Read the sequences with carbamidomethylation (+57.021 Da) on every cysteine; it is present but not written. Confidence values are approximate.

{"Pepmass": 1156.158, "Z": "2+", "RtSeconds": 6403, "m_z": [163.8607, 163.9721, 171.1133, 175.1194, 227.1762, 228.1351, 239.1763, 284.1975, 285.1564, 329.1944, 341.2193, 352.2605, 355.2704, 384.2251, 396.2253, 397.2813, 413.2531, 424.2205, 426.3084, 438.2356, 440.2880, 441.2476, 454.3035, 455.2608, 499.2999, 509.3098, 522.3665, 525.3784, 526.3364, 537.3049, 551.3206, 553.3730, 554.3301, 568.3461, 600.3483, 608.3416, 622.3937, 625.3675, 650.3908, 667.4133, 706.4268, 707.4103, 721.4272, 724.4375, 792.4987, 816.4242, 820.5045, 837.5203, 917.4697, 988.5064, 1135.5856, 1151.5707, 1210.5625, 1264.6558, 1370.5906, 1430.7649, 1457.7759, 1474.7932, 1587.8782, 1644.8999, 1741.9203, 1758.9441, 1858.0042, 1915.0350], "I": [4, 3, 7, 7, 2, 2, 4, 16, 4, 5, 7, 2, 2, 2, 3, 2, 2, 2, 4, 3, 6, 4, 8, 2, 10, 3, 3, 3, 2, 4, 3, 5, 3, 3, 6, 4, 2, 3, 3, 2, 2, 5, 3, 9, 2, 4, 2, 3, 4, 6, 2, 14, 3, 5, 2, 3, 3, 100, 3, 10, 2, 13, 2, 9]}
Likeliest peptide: AVLLGVNGIPLIYATSETPLNR
Certainty: 99%
Also possible: none
Modified residues: none; Molecular formula: C105H175N27O31; Bond coverage: 16 of 21; Neutral mass: 2310.301 Da; Residues the ladder does not order: A1-V2, P10-L11, S16-E17, P19-N21
Labelled peaks: {"175.1194": "y1", "499.2999": "y4", "600.3483": "y5", "816.4242": "y7", "917.4697": "y8", "988.5064": "y9", "1151.5707": "y10", "1264.6558": "y11", "1474.7932": "y13", "1587.8782": "y14", "1644.8999": "y15", "1758.9441": "y16", "1858.0042": "y17", "1915.0350": "y18", "171.1133": "b2", "284.1975": "b3", "397.2813": "b4", "454.3035": "b5", "553.3730": "b6", "667.4133": "b7", "724.4375": "b8", "837.5203": "b9", "1457.7759": "y13-NH3", "1741.9203": "y16-NH3", "650.3908": "b7-NH3", "706.4268": "b8-H2O", "707.4103": "b8-NH3", "426.3084": "a5", "525.3784": "a6", "227.1762": "internal LL", "228.1351": "internal LN", "285.1564": "internal NGI", "384.2251": "internal LGVN"}

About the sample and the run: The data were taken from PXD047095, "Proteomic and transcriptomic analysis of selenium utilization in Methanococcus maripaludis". Sample organism: Methanococcus maripaludis. Experimental condition: strain: JJ (DSM 2067); genome: CP026606; material: cells; medium: McSe medium. Protein cleavage by trypsin. Which instrument and fragmentation? Q Exactive and HCD.